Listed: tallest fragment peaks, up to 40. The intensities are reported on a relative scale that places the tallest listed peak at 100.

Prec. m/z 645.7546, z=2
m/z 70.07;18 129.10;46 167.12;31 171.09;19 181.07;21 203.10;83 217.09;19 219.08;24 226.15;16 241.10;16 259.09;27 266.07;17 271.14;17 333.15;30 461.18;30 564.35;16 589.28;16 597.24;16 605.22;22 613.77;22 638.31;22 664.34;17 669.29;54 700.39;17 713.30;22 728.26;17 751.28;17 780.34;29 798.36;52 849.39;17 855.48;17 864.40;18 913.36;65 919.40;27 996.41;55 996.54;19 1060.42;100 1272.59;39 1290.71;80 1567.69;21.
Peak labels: 798.36 is y6 | 913.36 is y7 +D | 1060.42 is y8 +M(+15.99) | 780.34 is y6-H2O | 996.41 is y8-CH4SO | 203.10 is a2
Best match: TEM(+15.99)DEMRDTF 90%
Chemical formula: C51H79N13O22S2 | Mass error: +3.3 ppm | Cleavages seen: 3 of 9 | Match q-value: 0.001 | Protein match: Microtubule cross-linking factor 3 (MTCL3, Q5TF21) | Organism: Homo sapiens

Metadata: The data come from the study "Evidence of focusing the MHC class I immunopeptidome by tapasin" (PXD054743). Sample source (organism): Homo sapiens. Conditions of this sample: strain: LCL 721.220; material: B-lymphoblast cell line; genotype: HLA-B*44:02 with tapasin; extract: MHC class I immunoaffinity purified peptides, acid eluted; fraction: 6. The spectra come from peptides that were not subjected to protease digestion. Data were collected on TripleTOF 5600.